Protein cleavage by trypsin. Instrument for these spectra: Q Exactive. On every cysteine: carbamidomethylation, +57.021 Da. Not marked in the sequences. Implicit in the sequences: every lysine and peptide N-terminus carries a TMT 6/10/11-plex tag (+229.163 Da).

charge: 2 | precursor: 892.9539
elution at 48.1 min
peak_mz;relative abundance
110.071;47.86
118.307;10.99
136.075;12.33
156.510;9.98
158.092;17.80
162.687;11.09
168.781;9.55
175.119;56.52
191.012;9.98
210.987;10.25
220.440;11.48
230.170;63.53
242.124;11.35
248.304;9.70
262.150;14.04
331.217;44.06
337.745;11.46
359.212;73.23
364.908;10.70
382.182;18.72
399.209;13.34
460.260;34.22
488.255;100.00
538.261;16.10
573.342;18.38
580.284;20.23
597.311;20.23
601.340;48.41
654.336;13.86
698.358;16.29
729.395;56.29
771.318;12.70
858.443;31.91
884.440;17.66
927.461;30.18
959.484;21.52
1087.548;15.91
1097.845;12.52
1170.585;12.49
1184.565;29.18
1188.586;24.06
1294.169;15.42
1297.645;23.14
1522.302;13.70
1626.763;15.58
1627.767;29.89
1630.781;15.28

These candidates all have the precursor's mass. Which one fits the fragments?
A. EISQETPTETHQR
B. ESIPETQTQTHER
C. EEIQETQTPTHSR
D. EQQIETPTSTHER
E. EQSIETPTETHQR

Selected: C, EEIQETQTPTHSR.

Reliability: secure
Annotation: 175.119: y(1), 262.150: y(2), 399.209: y(3), 597.311: y(5), 698.358: y(6), 927.461: y(8), 1184.565: y(10), 1297.645: y(11), 359.212: b(1), 488.255: b(2), 601.340: b(3), 729.395: b(4), 858.443: b(5), 959.484: b(6), 1087.548: b(7), 1188.586: b(8), 158.092: y(1)-NH3, 382.182: y(3)-NH3, 580.284: y(5)-NH3, 1170.585: b(8)-H2O, 331.217: a(1), 460.260: a(2), 573.342: a(3), 884.440: prec-NH3²⁺, 110.071: imm(H), 230.170: tag ion